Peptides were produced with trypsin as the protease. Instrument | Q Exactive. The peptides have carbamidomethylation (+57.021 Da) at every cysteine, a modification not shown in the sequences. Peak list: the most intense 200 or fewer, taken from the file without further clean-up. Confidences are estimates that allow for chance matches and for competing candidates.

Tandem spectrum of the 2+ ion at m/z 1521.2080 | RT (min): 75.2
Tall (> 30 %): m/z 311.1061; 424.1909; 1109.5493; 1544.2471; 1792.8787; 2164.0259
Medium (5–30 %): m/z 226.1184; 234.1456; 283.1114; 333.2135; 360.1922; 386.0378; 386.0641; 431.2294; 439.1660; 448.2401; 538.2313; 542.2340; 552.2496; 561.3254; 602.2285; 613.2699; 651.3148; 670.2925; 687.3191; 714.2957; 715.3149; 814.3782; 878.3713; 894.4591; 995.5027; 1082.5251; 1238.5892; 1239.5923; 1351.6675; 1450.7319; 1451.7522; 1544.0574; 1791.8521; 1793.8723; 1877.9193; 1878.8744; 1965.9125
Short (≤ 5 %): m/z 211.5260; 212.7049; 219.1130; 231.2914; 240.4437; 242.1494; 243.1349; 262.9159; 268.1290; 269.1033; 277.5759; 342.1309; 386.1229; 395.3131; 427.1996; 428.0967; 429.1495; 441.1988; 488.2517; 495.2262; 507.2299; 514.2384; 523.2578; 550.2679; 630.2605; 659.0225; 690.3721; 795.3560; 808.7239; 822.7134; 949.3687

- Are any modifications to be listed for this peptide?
  Yes. Modification entry: oxidation on M1.

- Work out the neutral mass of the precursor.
  It is 3040.401 Da, since (m/z − 1.00728) × 2 gives that value.

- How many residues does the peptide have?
  It contains 27 residues.

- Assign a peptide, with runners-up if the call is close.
  M(+15.99)YLAGYYPTSSPEDVLENTGFELDVSK, probability 0.99

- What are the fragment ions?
    234.1456 y2
  242.1494 LAG internal
  243.1349 LE internal
  283.1114 a2
  311.1061 b2
  333.2135 y3
  342.1309 PED internal
  360.1922 b3-CH4SO
  424.1909 b3
  431.2294 b4-CH4SO
  441.1988 PEDV internal
  448.2401 y4
  488.2517 b5-CH4SO
  495.2262 b4
  552.2496 b5
  561.3254 y5
  651.3148 b6-CH4SO
  687.3191 a6
  690.3721 y6
  715.3149 b6
  814.3782 b7-CH4SO
  878.3713 b7
  894.4591 y8
  995.5027 y9
  1082.5251 y20²⁺
  1109.5493 y10
  1238.5892 y11
  1239.5923 y11+i
  1351.6675 y12
  1450.7319 y13
  1791.8521 y16
  1878.8744 y17
  1965.9125 y18
  2164.0259 y20

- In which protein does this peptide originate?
  CoA-transferase subunit beta (gctB, A0A0B7GUQ3, Treponema phagedenis), residues 207 to 233.

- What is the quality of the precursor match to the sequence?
  Calculated m/z: 1521.2023; error: +3.8 ppm.

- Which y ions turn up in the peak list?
  y2, y3, y4, y5, y6, y8, y9, y10, y11, y12, y13, y16, y17, y18 and y20.

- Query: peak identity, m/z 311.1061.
  It is b2 at m/z 311.1061: the first 2 residues (MY), charge 1+.